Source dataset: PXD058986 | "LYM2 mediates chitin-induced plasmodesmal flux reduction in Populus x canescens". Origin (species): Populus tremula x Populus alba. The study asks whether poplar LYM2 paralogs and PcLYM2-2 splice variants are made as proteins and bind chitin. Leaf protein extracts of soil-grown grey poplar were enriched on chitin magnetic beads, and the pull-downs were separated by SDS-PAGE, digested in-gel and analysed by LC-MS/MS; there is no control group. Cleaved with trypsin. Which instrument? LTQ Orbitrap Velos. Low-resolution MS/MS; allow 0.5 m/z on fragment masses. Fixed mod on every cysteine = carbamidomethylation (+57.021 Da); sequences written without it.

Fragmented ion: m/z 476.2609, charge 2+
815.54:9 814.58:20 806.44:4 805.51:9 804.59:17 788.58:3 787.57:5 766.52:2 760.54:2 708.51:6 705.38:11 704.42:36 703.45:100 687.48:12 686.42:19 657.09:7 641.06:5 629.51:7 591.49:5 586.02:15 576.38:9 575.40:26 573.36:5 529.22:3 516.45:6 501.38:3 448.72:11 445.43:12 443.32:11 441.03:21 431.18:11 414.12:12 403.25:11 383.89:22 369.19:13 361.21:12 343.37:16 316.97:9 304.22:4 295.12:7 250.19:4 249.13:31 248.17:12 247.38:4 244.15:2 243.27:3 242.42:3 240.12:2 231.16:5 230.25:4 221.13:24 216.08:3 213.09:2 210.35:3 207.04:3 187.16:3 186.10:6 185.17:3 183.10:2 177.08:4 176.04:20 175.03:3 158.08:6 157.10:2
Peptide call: FTQDVITK
ID confidence: firm, 99%
Mods: none
Monoisotopic mass: 950.5073 Da
Precursor mass error: -0.1 ppm
Share of listed intensity explained: 43%
Backbone bonds with an ion: 5 of 7
Neutral mass: 950.507 Da
Ion assignments:
* 248.17 = y2
* 361.21 = y3
* 575.40 = y5
* 703.45 = y6
* 804.59 = y7
* 249.13 = b2
* 230.25 = y2-18
* 443.32 = y4-17
* 573.36 = b5-18
* 221.13 = a2
* 343.37 = y3-18 or y6-18^2
* 686.42 = b6-18 or y6-17
* 576.38 = y5 isotope